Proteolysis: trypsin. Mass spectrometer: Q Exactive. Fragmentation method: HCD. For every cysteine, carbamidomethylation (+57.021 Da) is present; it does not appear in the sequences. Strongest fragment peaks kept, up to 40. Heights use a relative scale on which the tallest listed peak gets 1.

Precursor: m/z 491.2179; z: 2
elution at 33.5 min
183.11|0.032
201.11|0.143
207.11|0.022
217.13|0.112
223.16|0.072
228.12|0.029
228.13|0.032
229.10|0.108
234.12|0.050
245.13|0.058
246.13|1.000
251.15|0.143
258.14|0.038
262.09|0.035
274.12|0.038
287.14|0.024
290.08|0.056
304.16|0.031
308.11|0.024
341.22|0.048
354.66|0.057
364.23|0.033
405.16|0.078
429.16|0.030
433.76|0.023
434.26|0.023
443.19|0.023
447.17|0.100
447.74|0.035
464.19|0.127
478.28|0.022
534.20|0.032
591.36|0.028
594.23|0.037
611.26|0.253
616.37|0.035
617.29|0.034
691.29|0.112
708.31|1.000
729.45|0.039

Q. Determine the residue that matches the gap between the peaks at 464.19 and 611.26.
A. Measured gap 147.07 versus residue mass 147.07: a match to phenylalanine (F).

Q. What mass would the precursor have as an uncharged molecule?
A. Neutral mass = 2 × (m/z − 1.00728) = 980.421 Da.

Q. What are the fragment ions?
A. {"y2+": 304.16, "y3+": 464.19, "y4+": 611.26, "y5+": 708.31, "y5++": 354.66, "b2+": 274.12, "y2-NH3+": 287.14, "y3-NH3+": 447.17, "y4-NH3+": 594.23, "y5-NH3+": 691.29, "a2+": 246.13, "internal PF-CO": 217.13, "internal PF": 245.13, "internal CE-CO": 262.09, "internal CE": 290.08, "internal FC": 308.11, "internal PFC": 405.16, "internal PFCE": 534.20}

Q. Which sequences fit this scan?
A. CIPFCER
Confidence in the match: 95%

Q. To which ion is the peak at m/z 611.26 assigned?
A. The peak at m/z 611.26 belongs to y4+, i.e. the last 4 residues (FCER), charge 1+.

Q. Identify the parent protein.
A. Disintegrin and metalloproteinase domain-containing protein 17 (ADAM17, P78536), residues 578 to 584.